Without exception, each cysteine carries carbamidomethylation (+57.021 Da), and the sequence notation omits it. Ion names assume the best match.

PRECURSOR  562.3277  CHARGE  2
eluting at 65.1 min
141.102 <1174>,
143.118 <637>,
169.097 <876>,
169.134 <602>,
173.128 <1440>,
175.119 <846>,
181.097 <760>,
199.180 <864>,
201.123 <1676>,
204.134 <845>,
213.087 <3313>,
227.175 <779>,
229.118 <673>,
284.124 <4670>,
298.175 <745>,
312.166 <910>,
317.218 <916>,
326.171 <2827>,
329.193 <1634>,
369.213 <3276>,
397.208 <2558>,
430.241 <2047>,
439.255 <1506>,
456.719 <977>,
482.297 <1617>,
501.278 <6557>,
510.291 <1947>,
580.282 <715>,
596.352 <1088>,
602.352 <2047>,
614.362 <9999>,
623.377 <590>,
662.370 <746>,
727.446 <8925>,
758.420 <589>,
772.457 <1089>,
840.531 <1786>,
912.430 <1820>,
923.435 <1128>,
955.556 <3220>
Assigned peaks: 175.12 -> y1 +R; 329.19 -> y3 +PG; 430.24 -> y4 +T; 501.28 -> y5 +A; 614.36 -> y6 +I; 727.45 -> y7 +L; 840.53 -> y8 +I; 955.56 -> y9 +D; 169.10 -> b2 +AP; 284.12 -> b3 +D; 397.21 -> b4 +I; 510.29 -> b5 +L; 623.38 -> b6 +I; 312.17 -> y3-NH3; 596.35 -> y6-H2O; 141.10 -> a2; 369.21 -> a4; 482.30 -> a5; 199.18 -> int(IL-CO); 201.12 -> int(DI-CO); 213.09 -> int(PD); 227.18 -> int(IL); 229.12 -> int(DI); 326.17 -> int(PDI); 439.26 -> int(PDIL)
Shortlist:
  APDILIATPGR (99%)
Formula: C50H86N14O15
Mass error: +1.0 ppm
Bonds covered: 8 of 10
Taxon: Homo sapiens
Neutral mass: 1122.641 Da
Order not shown by the fragments: A1-P2, P9-G10

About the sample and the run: organism=Homo sapiens. Experimental condition: strain: NB4; material: cells; medium: RPMI-1640; method: label-free nanoLC-MS/MS, Q Exactive, Top10 HCD. Fragmentation | HCD.